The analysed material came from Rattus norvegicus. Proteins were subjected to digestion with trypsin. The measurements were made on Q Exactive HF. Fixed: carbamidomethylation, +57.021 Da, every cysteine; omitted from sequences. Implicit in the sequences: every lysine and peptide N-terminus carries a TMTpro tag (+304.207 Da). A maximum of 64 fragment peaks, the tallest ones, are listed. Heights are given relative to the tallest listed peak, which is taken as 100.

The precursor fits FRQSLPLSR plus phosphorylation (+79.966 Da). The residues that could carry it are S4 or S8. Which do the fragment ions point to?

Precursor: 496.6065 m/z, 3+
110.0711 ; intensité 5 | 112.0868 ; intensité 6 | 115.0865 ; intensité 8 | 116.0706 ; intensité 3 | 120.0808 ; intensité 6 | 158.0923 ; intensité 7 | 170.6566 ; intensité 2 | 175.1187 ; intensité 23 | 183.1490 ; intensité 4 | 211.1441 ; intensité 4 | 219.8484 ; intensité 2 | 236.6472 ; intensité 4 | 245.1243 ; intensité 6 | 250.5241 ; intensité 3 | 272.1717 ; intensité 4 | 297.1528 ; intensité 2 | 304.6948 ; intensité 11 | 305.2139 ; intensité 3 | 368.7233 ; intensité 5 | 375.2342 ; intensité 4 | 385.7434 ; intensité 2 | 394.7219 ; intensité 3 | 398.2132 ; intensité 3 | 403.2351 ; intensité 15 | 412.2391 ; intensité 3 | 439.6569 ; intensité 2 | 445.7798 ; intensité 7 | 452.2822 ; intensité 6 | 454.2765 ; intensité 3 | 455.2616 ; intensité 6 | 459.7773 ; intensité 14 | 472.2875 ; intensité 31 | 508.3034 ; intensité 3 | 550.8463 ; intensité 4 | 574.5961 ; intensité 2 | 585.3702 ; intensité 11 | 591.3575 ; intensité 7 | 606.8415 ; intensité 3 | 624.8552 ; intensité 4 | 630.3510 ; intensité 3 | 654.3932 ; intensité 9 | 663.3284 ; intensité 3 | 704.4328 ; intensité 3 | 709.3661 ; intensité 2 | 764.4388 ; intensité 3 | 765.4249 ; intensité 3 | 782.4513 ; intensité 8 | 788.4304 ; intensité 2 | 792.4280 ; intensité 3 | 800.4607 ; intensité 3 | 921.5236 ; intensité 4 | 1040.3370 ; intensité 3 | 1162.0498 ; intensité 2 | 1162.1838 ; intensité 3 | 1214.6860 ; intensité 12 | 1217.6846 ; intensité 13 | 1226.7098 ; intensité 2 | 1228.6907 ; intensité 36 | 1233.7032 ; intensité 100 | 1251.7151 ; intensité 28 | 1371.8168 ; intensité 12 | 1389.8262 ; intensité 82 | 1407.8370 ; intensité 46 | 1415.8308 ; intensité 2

y4++ at 236.6472, y4 at 472.2875 and y5 at 585.3702 can be explained by S4 but not by S8. The peptide is FRQS(+79.97)LPLSR, with the modification on S4.

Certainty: firm, 99%
Annotation: 112.0868 (immonium R-NH3) | 120.0808 (immonium F) | 158.0923 (y1-NH3) | 175.1187 (y1) | 236.6472 (y4++) | 245.1243 (y2-NH3) | 304.6948 (b2++) | 305.2139 (cleaved tag) | 368.7233 (b3++) | 375.2342 (y3) | 403.2351 (b4-H3PO4++) | 452.2822 (b1) | 454.2765 (y4-H2O) | 455.2616 (y4-NH3) | 459.7773 (b5-H3PO4++) | 472.2875 (y4) | 508.3034 (b6-H3PO4++) | 585.3702 (y5) | 591.3575 (b2-NH3) | 654.3932 (y6-H3PO4) | 782.4513 (y7-H3PO4)